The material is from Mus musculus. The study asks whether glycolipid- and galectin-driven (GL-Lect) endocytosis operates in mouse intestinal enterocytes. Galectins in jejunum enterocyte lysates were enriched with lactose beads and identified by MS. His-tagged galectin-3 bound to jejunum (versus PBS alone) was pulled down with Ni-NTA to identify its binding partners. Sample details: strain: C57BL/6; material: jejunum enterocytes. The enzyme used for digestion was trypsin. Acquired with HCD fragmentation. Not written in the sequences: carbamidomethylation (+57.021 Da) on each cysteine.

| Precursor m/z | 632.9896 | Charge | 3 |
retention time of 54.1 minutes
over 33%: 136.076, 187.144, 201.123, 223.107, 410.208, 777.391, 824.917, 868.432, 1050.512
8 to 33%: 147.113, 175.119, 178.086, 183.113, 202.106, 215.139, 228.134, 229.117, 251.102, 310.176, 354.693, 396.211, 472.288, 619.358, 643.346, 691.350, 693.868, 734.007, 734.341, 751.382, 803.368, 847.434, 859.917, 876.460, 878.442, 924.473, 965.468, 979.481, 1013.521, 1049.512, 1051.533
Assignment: (+26)-IEREHQISSGDFPSLR, 0.60
Precursor neutral mass: 1895.947 Da
Fragment annotation: 175.12 [y1], 228.13 [y4-17^2], 310.18 [y5^2], 396.21 [y7^2], 410.21 [b6^2], 472.29 [y4], 619.36 [y5], 691.35 [b5], 878.44 [y8], 965.47 [y9]